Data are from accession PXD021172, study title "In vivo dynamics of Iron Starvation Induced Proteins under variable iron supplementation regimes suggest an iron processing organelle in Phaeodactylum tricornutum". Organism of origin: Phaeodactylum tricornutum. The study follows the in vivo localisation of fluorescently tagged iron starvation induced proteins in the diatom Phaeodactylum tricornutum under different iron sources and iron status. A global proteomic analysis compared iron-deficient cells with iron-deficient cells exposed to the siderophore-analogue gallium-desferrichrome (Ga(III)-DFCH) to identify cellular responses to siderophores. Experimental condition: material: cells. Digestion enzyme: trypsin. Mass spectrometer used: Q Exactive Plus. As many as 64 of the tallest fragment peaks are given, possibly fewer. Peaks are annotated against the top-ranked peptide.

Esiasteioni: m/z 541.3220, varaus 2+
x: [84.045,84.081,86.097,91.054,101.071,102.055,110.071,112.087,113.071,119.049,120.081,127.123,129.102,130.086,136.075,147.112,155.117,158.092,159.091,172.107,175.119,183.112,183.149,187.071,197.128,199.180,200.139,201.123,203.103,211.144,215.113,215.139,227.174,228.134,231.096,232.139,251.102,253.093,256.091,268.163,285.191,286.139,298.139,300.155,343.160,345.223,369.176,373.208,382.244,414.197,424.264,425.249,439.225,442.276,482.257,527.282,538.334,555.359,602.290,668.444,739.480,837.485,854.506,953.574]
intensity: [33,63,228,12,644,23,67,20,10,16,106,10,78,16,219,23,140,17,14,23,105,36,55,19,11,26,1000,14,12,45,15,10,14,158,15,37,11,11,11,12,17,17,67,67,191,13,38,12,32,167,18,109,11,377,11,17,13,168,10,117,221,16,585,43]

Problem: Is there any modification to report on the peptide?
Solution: Yes. The peptide carries the following: carbamidomethylation on the N-terminus.

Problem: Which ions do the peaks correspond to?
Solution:
  175.12 y1 +R
  232.14 y2 +G
  345.22 y3 +I
  442.28 y4 +P
  555.36 y5 +I
  668.44 y6 +L
  739.48 y7 +A
  854.51 y8 +D
  953.57 y9 +V
  228.13 b2 +[Carbamidomethyl]-AV
  343.16 b3 +D
  414.20 b4 +A
  527.28 b5 +L
  158.09 y1-NH3
  215.11 y2-NH3
  424.26 y4-H2O
  425.25 y4-NH3
  538.33 y5-NH3
  837.49 y8-NH3
  101.07 a1
  200.14 a2
  183.15 internal IP-CO
  187.07 internal DA
  199.18 internal LI-CO
  211.14 internal IP
  227.17 internal LI
  268.16 internal PIG
  286.14 internal VDA
  300.16 internal DAL
  86.10 imm. L/I
  112.09 imm. R-NH3

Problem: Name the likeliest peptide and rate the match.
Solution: [Carbamidomethyl]-AVDALIPIGR 90%

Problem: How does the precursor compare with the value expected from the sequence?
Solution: Calc. m/z 541.3218, error +0.3 ppm.

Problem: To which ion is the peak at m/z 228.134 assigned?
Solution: mz=228.134; ion=b2; description=the first 2 residues (AV), charge 1+

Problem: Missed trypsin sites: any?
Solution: None.

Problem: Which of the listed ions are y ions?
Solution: y1, y2, y3, y4, y5, y6, y7, y8 and y9.